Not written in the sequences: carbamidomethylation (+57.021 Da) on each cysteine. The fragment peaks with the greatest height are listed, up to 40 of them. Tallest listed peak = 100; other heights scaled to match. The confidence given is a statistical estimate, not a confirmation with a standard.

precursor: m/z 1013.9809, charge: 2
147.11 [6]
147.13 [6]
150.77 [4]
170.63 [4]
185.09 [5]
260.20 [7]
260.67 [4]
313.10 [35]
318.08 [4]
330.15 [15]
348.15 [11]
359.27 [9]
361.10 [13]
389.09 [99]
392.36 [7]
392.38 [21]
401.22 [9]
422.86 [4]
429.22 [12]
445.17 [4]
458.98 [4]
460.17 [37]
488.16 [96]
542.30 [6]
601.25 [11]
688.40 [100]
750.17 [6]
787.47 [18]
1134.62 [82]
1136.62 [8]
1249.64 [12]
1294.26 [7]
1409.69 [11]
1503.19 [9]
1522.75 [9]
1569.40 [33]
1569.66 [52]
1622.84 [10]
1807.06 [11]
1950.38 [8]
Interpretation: CNMVICDPSYVPTMVIK (confidence 99%)
Monoisotopic mass: 2025.9396 Da
Precursor error: +3.8 ppm
Share of listed intensity explained: 63%
Cleavages seen: 9 of 16
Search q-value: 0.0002
Protein: Rab GDP dissociation inhibitor (G4VC26)
Position in protein: 281-297
Taxon: Schistosoma mansoni
Measured neutral mass: 2025.947 Da
Assigned peaks: [(688.40, "y6"), (389.09, "b3-17"), (488.16, "b4-17"), (1134.62, "y10"), (787.47, "y7"), (330.15, "internal-PTM"), (429.22, "internal-VPTM"), (1249.64, "y11"), (601.25, "b5-17"), (348.15, "internal-PSY"), (1409.69, "y12"), (359.27, "y3"), (1522.75, "y13"), (260.20, "y2"), (147.11, "y1"), (542.30, "internal-PTMVI"), (185.09, "internal-PS")]

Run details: The sample originates from Schistosoma mansoni. Sample conditions: material: esophageal fragment; time: adult, 45 days after mouse infection. Cleavage enzyme: trypsin.